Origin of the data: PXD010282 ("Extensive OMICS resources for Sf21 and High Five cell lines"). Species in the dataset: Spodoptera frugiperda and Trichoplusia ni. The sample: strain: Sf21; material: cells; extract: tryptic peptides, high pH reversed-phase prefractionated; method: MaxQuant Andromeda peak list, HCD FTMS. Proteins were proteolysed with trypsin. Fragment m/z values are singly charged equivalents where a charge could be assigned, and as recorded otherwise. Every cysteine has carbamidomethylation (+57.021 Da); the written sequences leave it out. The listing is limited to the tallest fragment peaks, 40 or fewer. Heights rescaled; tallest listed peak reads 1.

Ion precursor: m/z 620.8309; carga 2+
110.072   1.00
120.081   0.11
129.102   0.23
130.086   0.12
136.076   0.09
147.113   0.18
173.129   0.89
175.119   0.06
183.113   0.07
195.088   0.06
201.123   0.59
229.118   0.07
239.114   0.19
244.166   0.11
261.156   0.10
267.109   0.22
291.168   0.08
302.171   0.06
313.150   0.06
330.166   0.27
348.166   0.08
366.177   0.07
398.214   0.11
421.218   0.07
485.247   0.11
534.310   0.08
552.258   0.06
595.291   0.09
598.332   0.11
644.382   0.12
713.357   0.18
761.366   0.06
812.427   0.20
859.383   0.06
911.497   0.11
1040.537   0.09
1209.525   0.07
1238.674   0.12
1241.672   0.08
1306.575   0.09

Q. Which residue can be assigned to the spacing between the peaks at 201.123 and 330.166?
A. Between the peaks lies a gap of 129.043, matching glutamate (E), for which the residue mass is 129.043.

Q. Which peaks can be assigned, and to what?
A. y1 (147.113), y2 (261.156), y3 (398.214), y4 (485.247), y5 (598.332), y6 (713.357), y7 (812.427), y8 (911.497), y9 (1040.537), b2 (201.123), b3 (330.166), y1-H2O (129.102), y1-NH3 (130.086), b2-H2O (183.113), a2 (173.129), a3 (302.171), internal EV (229.118), immonium H (110.072)

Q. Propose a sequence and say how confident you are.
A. SLEVVDLSHNK
Confidence in the match: 99%

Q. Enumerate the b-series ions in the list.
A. b2 and b3.

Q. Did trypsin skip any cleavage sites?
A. No, none.

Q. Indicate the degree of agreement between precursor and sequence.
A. Calculated m/z: 620.8302; error: +1.1 ppm.